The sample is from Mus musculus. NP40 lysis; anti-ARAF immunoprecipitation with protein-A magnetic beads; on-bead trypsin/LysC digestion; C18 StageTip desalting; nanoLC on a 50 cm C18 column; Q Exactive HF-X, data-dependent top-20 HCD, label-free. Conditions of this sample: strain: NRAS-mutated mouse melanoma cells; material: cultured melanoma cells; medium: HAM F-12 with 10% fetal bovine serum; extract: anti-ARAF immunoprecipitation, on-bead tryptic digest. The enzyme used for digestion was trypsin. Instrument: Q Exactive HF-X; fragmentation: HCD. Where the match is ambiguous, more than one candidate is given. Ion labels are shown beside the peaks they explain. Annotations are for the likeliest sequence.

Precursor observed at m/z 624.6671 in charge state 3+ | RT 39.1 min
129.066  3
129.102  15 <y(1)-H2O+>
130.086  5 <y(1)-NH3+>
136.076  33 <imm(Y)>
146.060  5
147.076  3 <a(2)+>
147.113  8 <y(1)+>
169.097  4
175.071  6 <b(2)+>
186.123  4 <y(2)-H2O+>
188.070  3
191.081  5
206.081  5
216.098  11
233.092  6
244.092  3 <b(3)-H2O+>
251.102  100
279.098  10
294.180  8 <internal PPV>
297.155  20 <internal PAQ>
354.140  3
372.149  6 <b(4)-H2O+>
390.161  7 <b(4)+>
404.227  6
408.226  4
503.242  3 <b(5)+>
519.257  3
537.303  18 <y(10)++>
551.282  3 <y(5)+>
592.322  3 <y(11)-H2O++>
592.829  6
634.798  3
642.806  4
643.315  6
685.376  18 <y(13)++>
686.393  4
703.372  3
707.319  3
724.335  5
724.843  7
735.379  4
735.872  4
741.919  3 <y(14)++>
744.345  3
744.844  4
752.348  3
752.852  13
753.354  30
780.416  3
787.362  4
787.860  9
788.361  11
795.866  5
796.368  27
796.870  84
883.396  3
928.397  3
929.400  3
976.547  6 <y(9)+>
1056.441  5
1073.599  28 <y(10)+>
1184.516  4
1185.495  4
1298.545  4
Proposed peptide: SSSQIPAQPPVTKSPYGK [highly likely, 90%]
Theoretical neutral mass: 1870.9789 Da; Precursor error: +0.3 ppm; Bond coverage: 7 of 17; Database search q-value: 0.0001; From protein: Protein PRRC2C (Prrc2c, Q3TLH4); Measured neutral mass: 1870.979 Da; Residues whose order the peaks leave open: S3-Q4, P6-Q8, P10-K13, S14-G17